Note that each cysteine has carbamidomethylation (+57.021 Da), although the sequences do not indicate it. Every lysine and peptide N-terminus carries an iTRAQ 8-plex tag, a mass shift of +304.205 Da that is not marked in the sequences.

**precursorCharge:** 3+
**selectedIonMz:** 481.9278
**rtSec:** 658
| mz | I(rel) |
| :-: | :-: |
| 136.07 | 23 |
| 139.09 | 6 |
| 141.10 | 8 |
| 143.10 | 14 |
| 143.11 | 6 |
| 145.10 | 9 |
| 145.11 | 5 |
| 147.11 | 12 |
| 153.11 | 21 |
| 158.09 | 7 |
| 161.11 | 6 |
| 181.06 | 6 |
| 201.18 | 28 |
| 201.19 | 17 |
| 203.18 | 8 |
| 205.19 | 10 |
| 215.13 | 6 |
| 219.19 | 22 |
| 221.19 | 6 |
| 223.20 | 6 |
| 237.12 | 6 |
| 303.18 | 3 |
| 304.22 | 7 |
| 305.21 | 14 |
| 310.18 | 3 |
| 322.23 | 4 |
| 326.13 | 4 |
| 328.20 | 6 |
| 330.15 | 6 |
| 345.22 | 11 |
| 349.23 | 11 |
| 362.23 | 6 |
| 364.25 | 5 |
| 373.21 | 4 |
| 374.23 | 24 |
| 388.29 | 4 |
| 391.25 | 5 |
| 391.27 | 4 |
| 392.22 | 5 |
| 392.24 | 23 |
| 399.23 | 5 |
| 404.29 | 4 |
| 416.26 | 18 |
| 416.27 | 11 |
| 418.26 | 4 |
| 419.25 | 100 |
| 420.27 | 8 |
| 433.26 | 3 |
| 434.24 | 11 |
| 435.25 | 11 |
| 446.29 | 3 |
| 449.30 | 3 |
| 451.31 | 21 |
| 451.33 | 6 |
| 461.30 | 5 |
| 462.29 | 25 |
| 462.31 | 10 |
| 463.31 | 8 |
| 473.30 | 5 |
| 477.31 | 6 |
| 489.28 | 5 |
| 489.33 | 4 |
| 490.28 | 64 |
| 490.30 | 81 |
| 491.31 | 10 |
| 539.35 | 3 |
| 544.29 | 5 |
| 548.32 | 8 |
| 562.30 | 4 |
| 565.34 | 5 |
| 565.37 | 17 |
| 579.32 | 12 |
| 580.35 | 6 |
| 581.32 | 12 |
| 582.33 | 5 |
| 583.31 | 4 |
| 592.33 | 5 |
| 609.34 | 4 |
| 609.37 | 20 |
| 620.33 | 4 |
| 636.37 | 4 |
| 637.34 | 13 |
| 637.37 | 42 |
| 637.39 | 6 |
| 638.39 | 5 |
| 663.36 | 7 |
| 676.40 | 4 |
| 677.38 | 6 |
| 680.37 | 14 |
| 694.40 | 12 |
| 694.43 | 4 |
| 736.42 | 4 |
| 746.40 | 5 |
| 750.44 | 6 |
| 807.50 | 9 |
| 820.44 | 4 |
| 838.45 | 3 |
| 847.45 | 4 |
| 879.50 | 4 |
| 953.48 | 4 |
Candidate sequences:
  SVN(deam)GTTYAGLR (very high)
Elemental formula: C55[13C]7H102N17[15N]O21
Calculated monoisotopic mass: 1442.7672 Da
Error: -3.9 ppm
Bonds covered: 8 of 10
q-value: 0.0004
Order not shown by the fragments: G9-R11
Peak assignments: 136.07 [imm(Y)] | 158.09 [y1-NH3] | 328.20 [y3-NH3] | 345.22 [y3] | 364.25 [a1] | 392.24 [b1] | 399.23 [y4-NH3] | 416.26 [y4] | 463.31 [a2] | 473.30 [b2-H2O] | 491.31 [b2] | 562.30 [y5-NH3] | 579.32 [y5] | 663.36 [b4] | 680.37 [y6] | 746.40 [b5-H2O] | 820.44 [y8-H2O] | 838.45 [y8] | 847.45 [b6-H2O] | 953.48 [y9]

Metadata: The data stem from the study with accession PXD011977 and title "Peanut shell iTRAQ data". The biological material was derived from Arachis hypogaea. Sample conditions: run type: fraction series; material: shell; extract: high-pH reversed-phase peptide fraction; itraq channels: mixed treatment conditions. The proteins had been digested by trypsin. Recorded on TripleTOF 5600.